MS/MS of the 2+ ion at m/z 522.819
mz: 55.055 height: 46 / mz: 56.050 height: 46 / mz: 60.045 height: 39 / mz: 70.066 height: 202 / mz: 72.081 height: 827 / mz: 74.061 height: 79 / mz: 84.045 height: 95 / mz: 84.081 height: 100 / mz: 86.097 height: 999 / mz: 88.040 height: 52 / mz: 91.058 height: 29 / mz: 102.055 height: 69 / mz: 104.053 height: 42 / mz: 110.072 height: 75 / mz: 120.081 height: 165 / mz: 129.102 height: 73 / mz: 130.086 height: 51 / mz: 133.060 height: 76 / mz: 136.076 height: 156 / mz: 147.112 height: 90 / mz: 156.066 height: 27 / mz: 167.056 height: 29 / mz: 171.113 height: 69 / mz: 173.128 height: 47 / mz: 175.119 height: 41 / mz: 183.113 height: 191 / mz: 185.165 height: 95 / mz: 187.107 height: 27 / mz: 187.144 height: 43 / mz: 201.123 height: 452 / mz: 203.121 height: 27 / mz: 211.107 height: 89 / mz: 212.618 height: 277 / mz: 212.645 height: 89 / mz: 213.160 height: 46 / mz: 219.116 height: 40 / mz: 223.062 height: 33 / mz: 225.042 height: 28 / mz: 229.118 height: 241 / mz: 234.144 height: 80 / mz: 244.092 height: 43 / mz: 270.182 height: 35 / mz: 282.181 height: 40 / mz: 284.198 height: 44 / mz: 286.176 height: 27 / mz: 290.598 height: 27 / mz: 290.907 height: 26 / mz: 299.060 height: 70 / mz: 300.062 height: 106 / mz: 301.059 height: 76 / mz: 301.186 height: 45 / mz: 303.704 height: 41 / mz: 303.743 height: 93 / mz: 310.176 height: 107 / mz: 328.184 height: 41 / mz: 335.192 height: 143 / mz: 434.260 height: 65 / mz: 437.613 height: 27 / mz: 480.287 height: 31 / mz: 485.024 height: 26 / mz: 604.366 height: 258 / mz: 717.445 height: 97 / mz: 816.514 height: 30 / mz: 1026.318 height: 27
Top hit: EVVLGLVTSK (prob. 0.99)
Formula: C47H85N11O15 | Backbone bonds with an ion: 7 of 9 | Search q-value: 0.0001 | Measured neutral mass: 1043.623 Da | Stretches of unproven order: E1-V2, G5-L6
Peak identities:
mz: 55.055 height: 46 ann: ? / mz: 56.050 height: 46 ann: ? / mz: 60.045 height: 39 ann: Imm-S / mz: 70.066 height: 202 ann: ? / mz: 72.081 height: 827 ann: Imm-V / mz: 74.061 height: 79 ann: Imm-T / mz: 84.045 height: 95 ann: Imm-E-H2O / mz: 84.081 height: 100 ann: Imm-K-NH3 / mz: 86.097 height: 999 ann: Imm-L/I / mz: 88.040 height: 52 ann: ? / mz: 91.058 height: 29 ann: ? / mz: 102.055 height: 69 ann: a1 / mz: 104.053 height: 42 ann: ? / mz: 110.072 height: 75 ann: ? / mz: 120.081 height: 165 ann: ? / mz: 129.102 height: 73 ann: y1-H2O / mz: 130.086 height: 51 ann: y1-NH3 / mz: 133.060 height: 76 ann: ? / mz: 136.076 height: 156 ann: ? / mz: 147.112 height: 90 ann: y1 / mz: 156.066 height: 27 ann: ? / mz: 167.056 height: 29 ann: ? / mz: 171.113 height: 69 ann: int LG / mz: 173.128 height: 47 ann: ? / mz: 175.119 height: 41 ann: ? / mz: 183.113 height: 191 ann: ? / mz: 185.165 height: 95 ann: int VL-CO / mz: 187.107 height: 27 ann: ? / mz: 187.144 height: 43 ann: ? / mz: 201.123 height: 452 ann: a2 / mz: 203.121 height: 27 ann: ? / mz: 211.107 height: 89 ann: b2-H2O / mz: 212.618 height: 277 ann: ? / mz: 212.645 height: 89 ann: ? / mz: 213.160 height: 46 ann: int VL / mz: 219.116 height: 40 ann: ? / mz: 223.062 height: 33 ann: ? / mz: 225.042 height: 28 ann: ? / mz: 229.118 height: 241 ann: b2 / mz: 234.144 height: 80 ann: y2 / mz: 244.092 height: 43 ann: ? / mz: 270.182 height: 35 ann: int VLG / mz: 282.181 height: 40 ann: ? / mz: 284.198 height: 44 ann: int LGL / mz: 286.176 height: 27 ann: ? / mz: 290.598 height: 27 ann: ? / mz: 290.907 height: 26 ann: ? / mz: 299.060 height: 70 ann: ? / mz: 300.062 height: 106 ann: ? / mz: 301.059 height: 76 ann: ? / mz: 301.186 height: 45 ann: ? / mz: 303.704 height: 41 ann: ? / mz: 303.743 height: 93 ann: ? / mz: 310.176 height: 107 ann: b3-H2O / mz: 328.184 height: 41 ann: b3 / mz: 335.192 height: 143 ann: y3 / mz: 434.260 height: 65 ann: y4 / mz: 437.613 height: 27 ann: ? / mz: 480.287 height: 31 ann: ? / mz: 485.024 height: 26 ann: ? / mz: 604.366 height: 258 ann: y6 / mz: 717.445 height: 97 ann: y7 / mz: 816.514 height: 30 ann: y8 / mz: 1026.318 height: 27 ann: ?

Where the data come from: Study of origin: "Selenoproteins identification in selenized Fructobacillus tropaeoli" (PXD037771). The biological material was derived from Fructobacillus tropaeoli. Experimental condition: strain: CRL 2034; material: cell-free extract; medium: MRSf; time: 24 h growth; extract: size-exclusion chromatography selenium peak fraction, trypsin digest. Digested with trypsin. Instrument: Q Exactive HF; fragmentation: HCD.